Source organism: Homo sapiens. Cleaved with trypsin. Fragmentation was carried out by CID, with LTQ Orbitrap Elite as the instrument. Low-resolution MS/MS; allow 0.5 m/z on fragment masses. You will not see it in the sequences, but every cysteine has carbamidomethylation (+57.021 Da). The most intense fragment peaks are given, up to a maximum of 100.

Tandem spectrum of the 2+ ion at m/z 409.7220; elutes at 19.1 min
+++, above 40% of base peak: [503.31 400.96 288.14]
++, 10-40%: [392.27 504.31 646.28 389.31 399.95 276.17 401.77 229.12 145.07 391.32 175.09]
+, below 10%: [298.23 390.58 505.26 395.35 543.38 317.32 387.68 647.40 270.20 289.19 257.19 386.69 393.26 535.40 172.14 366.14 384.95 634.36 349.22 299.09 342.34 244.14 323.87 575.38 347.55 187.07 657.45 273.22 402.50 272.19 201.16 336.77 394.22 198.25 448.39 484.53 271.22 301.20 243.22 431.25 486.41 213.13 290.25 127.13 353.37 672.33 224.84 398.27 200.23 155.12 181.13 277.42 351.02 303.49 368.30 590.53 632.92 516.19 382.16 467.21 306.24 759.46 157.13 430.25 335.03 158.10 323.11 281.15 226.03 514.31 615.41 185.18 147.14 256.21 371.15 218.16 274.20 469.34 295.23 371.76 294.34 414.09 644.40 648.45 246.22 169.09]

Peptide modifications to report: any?
No, nothing to report.

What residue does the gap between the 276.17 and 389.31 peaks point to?
Observed 113.14, residue mass 113.08, matched to leucine or isoleucine (L/I).

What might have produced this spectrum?
LDSNLTR
Conf.: 99%

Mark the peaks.
y1: 175.09
a2: 201.16
b2: 229.12
y2: 276.17
a3: 288.14
b3-H2O: 298.23
y3: 389.31
precursor-H2O^2: 400.96
y4: 503.31
y4 13C: 504.31
b5: 543.38

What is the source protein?
Cardiomyopathy-associated protein 5 (CMYA5, Q8N3K9), residues 1361 to 1367.